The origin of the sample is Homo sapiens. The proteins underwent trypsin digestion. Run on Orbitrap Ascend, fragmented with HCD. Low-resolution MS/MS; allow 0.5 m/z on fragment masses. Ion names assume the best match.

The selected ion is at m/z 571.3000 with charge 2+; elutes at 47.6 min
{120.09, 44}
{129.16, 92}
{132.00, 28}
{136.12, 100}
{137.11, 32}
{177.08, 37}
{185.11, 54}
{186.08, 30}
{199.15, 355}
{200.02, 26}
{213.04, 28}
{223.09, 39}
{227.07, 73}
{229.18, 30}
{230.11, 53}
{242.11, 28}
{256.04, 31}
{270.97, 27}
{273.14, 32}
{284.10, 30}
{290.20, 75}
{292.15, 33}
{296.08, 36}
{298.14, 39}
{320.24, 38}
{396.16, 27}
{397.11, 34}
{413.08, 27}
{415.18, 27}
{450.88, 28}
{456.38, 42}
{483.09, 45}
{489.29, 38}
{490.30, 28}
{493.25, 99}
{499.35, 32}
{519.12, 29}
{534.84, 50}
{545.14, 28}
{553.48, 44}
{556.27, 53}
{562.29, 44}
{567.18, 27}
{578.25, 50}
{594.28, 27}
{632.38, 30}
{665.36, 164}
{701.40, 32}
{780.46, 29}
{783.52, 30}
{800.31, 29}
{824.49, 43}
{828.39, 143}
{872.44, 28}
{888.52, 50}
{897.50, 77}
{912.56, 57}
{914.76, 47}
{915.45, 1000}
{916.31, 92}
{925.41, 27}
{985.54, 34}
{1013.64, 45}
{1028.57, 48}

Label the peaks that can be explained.
immonium Y (136.12), y(1) (185.11), a(2) (199.15), y(2) (284.10), y(3) (415.18), y(4) (578.25), y(5) (665.36), y(6) (828.39), y(7)-H2O (897.50), y(7) (915.45), y(7) M+1 (916.31), y(8) (1028.57)

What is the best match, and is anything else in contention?
LISYSYMVR[Label:13C(6)15N(4)] (almost certain)